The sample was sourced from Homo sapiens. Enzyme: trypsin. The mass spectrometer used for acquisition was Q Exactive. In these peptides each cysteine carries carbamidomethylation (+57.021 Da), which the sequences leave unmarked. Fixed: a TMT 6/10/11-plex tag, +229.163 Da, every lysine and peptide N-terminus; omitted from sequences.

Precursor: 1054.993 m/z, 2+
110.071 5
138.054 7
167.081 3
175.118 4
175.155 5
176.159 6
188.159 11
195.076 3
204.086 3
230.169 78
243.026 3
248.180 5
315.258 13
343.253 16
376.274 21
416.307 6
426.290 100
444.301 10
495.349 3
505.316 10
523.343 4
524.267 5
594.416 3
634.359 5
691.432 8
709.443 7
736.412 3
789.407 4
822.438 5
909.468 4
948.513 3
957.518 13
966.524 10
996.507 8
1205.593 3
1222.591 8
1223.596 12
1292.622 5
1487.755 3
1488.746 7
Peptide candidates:
#1 LT(ph)PVS(ph)PESSSTEEK (high, 98%)
PTMs: phosphorylation on T2 and phosphorylation on S5
Calculated monoisotopic mass: 2107.9733 Da
Intensity explained: 65%
Bond coverage: 9 of 13
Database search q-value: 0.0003
Protein: Sequestosome-1 (SQSTM1, Q13501)
Annotated peaks: y1 = 376.274; y2 = 505.316; y3 = 634.359; y5 = 822.438; y6 = 909.468; y7 = 996.507; y9 = 1222.591; b1 = 343.253; b2 = 524.267; b2-H3PO4 = 426.290; b3-H3PO4 = 523.343; b5-H3PO4 = 789.407; a1 = 315.258; intact tag = 230.169